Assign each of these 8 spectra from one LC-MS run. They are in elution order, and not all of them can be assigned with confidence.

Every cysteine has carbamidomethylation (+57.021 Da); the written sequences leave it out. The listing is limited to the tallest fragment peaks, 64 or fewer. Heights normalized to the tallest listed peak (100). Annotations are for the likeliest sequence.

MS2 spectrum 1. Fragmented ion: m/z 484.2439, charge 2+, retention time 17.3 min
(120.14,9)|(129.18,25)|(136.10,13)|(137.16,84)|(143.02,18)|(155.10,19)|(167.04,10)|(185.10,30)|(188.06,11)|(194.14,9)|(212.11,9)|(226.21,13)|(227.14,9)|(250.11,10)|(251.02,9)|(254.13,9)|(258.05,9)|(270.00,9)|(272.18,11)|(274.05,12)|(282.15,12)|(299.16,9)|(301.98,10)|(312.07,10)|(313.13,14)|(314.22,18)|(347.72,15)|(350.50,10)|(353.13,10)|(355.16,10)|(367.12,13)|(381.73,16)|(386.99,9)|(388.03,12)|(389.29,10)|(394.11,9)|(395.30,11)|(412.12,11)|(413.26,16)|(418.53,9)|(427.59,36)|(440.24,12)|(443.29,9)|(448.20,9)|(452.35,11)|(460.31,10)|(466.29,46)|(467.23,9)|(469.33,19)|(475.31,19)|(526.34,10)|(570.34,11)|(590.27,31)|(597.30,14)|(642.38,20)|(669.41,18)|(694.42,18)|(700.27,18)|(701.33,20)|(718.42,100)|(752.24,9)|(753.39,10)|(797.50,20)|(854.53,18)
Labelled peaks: y1-H2O 167.04 | y1 185.10 | b3 274.05 | y2-NH3 282.15 | y2 299.16 | b4-H2O 353.13 | y3 412.12 | precursor-H2O++ 475.31 | y4 526.34 | y5 597.30 | b7 669.41 | y6 694.42
Putative peptide: TGDPANLNR[+10.0083] (very likely, 90%)
Formula: C32[13C]6H64N10[15N]4O15
Calculated mass: 966.4758 Da

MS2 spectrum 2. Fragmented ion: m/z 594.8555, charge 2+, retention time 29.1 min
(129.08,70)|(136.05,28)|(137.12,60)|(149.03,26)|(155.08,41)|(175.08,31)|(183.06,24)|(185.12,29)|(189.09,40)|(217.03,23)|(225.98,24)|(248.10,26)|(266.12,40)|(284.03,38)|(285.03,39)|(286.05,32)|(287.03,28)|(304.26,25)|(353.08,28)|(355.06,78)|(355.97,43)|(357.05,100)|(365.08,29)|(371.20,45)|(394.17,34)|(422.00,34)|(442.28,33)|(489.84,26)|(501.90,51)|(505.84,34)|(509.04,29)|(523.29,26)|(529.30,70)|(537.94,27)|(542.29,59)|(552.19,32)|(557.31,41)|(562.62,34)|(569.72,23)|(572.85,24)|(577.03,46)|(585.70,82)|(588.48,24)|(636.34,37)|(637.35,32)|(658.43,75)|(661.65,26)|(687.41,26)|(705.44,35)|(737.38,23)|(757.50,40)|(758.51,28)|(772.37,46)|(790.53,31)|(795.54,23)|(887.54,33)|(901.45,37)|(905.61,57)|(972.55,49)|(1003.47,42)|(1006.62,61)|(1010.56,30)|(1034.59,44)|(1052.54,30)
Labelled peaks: y1-H2O 137.12 | y1 155.08 | y2 284.03 | y3-H2O or b6++ 353.08 | y3 371.20 | b3 394.17 | precursor-H2O++ 585.70 | b6-H2O 687.41 | b6 705.44 | y7 795.54 | b8 905.61 | b9 1034.59
Putative peptide: LNR[+10.0083]PLTLSEK[+8.0142] (near certain, 99%)
Formula: C39[13C]12H91N9[15N]6O16
Calculated mass: 1187.6993 Da
Taxon: Homo sapiens

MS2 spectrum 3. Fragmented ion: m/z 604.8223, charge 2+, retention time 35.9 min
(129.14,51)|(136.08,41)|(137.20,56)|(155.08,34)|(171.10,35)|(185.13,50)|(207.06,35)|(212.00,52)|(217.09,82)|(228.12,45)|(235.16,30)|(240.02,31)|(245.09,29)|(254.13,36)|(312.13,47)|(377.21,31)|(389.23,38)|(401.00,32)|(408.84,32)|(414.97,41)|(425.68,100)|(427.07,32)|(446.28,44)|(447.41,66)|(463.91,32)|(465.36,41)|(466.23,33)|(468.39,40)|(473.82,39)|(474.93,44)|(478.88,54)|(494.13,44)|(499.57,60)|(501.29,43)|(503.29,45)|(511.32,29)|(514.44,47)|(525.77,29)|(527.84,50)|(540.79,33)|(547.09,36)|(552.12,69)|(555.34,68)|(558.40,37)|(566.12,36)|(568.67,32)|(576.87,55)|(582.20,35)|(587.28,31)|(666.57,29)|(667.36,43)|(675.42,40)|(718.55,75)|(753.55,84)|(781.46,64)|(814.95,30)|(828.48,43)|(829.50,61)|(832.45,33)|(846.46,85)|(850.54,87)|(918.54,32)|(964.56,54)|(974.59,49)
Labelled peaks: imm Y 136.08 | y1 155.08 | a2 207.06 | b2-H2O 217.09 | b2 235.16 | y2 254.13 | y4 468.39 | y5 555.34 | y6 718.55 | y7 846.46 | y8 974.59
Putative peptide: FSQQYSTIVK[+8.0142] (near certain, 99%)
Formula: C49[13C]6H85N11[15N]2O17
Calculated mass: 1207.6328 Da
Taxon: Homo sapiens

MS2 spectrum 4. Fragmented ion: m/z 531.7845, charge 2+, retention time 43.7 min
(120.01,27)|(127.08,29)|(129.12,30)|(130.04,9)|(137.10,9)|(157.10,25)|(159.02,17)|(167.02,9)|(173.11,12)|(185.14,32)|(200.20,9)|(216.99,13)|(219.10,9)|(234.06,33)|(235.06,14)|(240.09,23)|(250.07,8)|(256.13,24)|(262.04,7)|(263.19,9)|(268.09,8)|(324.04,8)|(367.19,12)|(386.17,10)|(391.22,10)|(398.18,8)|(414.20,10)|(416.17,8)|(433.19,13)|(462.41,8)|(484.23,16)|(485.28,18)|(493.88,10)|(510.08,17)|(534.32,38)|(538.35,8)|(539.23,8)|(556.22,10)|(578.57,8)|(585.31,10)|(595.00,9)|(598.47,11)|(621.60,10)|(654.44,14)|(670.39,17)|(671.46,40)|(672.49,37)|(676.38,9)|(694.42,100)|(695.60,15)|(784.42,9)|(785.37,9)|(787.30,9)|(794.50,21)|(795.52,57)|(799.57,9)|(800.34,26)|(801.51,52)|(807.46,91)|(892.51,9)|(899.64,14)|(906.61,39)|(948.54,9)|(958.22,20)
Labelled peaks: imm F 120.01 | a2 129.12 | b2 157.10 | y1 185.14 | b3 256.13 | y3-NH3 416.17 | y3 433.19 | y4 534.32 | y5-H2O 676.38 | y5 694.42 | y5 iso1 695.60 | y6 807.46 | y7 906.61
Putative peptide: GVVLCTFTR[+10.0083] (near certain, 99%)
Formula: C40[13C]6H77N9[15N]4O13S
Calculated mass: 1061.5567 Da
Taxon: Homo sapiens

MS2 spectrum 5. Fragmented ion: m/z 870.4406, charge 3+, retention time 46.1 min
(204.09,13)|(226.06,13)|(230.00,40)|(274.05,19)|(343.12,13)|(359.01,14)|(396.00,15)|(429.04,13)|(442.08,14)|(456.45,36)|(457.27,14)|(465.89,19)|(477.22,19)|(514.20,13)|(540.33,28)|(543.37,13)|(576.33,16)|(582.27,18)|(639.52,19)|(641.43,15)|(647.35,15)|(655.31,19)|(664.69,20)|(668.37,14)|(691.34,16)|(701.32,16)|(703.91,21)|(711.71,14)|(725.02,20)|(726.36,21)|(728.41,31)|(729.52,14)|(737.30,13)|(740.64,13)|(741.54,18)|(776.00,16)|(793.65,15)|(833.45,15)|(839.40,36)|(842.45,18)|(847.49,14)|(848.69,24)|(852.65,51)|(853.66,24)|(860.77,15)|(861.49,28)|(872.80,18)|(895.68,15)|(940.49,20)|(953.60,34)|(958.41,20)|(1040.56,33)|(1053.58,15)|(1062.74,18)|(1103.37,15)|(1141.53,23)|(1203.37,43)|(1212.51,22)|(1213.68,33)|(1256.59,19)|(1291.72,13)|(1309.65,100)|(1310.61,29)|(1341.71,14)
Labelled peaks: y2 226.06 | b2 230.00 | y9++ 477.22 | y5 540.33 | y6 641.43 | y13++ 655.31 | y7 728.41 | y7 iso1 729.52 | y8-NH3 839.40 | y9 953.60 | y10 1040.56 | y11 1141.53 | y12 1212.51 | y13 1309.65 | y13 iso1 1310.61
Putative peptide: TQPSSGVDSAVGTLPATSPQSTSVQAK[+8.0142] (very likely, 90%)
Formula: C102[13C]6H181N29[15N]2O43
Calculated mass: 2608.3072 Da
Taxon: Homo sapiens

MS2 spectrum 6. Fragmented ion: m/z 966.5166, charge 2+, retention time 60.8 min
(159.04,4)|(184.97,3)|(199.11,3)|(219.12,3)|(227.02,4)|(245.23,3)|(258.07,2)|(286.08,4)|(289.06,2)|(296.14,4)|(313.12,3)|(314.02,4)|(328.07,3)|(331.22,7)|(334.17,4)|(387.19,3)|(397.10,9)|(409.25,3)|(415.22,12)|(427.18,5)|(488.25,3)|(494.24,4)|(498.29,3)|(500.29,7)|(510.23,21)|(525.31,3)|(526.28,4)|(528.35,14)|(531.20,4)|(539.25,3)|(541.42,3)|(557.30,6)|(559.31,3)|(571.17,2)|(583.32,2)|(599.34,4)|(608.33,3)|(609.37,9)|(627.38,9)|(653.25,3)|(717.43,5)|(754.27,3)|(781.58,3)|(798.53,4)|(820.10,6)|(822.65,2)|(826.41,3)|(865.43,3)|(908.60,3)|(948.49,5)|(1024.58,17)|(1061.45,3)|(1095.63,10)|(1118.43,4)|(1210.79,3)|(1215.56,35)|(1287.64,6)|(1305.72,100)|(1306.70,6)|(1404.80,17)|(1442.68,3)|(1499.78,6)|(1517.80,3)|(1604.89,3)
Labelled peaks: b2 199.11 | b3 328.07 | a4 387.19 | b4-H2O 397.10 | b4 415.22 | a5 500.29 | b5-H2O 510.23 | b5 528.35 | y5 557.30 | a6 599.34 | b6-H2O 609.37 | b6 627.38 | y7 798.53 | b9 908.60 | y9 1024.58 | y10 1095.63 | y12-H2O 1287.64 | y12 1305.72 | y12 iso1 1306.70 | y13 1404.80 | y14-H2O 1499.78 | y14 1517.80 | y15 1604.89
Putative peptide: TPESIVPIAPELQPSTSR[+10.0083] (near certain, 99%)
Formula: C78[13C]6H140N18[15N]4O29
Calculated mass: 1931.0239 Da
Taxon: Homo sapiens

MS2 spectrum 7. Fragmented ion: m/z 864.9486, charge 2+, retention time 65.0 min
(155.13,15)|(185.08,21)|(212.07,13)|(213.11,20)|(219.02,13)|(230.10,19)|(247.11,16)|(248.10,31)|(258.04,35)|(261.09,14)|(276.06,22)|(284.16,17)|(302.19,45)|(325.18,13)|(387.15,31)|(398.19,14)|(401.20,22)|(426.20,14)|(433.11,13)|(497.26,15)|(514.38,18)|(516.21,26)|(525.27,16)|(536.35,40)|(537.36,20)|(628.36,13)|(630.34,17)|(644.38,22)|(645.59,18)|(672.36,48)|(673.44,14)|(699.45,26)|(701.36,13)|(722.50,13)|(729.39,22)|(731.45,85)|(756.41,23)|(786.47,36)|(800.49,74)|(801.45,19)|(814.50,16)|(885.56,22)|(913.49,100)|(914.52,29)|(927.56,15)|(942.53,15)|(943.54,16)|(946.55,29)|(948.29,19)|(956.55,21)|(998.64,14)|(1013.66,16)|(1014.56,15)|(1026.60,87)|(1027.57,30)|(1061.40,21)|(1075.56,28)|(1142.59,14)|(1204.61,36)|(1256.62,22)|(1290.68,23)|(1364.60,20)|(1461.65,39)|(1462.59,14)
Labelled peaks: y1 185.08 | a2 219.02 | b2 247.11 | y2 284.16 | b6-NH3 756.41 | b8-H2O 913.49 | y9 956.55 | y10 1142.59 | y11 1256.62
Putative peptide: FVLINWTGEGVNDVR[+10.0083] (likely, 65%) / something unlisted (long shot, 35%)

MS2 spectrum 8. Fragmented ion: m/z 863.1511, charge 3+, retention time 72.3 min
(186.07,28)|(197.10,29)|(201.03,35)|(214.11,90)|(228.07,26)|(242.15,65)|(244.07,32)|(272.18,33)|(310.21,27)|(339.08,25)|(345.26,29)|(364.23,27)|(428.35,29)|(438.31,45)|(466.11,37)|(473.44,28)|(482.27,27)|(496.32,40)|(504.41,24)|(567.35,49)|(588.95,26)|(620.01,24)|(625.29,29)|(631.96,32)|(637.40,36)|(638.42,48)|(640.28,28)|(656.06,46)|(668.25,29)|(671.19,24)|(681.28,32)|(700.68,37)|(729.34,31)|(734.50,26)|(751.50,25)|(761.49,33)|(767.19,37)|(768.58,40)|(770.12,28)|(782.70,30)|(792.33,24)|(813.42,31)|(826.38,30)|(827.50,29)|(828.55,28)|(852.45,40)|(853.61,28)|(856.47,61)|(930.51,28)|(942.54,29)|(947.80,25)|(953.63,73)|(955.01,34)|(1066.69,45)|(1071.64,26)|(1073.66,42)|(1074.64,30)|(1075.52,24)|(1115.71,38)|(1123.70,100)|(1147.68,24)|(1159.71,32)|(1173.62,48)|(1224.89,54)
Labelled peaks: a2 214.11 | b2 242.15 | b3 339.08 | b4 438.31 | y4 496.32 | y5 567.35 | y19+++ 637.40 | y6 638.42 | y7-NH3 734.50 | y7 751.50 | y15++ or b15++ 761.49 | y8 852.45 | y9 953.63 | y19++ 955.01 | y10 1066.69 | y11 1123.70 | y23++ 1173.62 | y12 1224.89
Putative peptide: QIPVLQTNN[+0.9840]GPSLTGLTTIAAHLVK (likely, 80%) / QIPVLQTN[+0.9840]NGPSLTGLTTIAAHLVK (long shot, 20%)
Taxon: Homo sapiens

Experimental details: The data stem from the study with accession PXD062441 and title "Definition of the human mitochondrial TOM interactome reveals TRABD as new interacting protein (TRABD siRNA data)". Sample from Homo sapiens. SILAC-labelled HEK293 Flp-In T-REx cells, siRNA knockdown for 72 h, equal lysate amounts mixed, urea lysis, reduction/alkylation, tryptic in-solution digestion; Vanquish Neo UHPLC coupled to Orbitrap Ascend Tribrid. Conditions of this sample: strain: HEK293 Flp-In T-REx; material: whole cell lysate; medium: SILAC DMEM high glucose with 10% dialyzed FBS; time: 72 h after siRNA transfection; silac mix: TRABD siRNA versus non-targeting siRNA. Protease used: trypsin. How were the spectra acquired? On Orbitrap Ascend, using HCD. Low-resolution MS/MS; allow 0.5 m/z on fragment masses.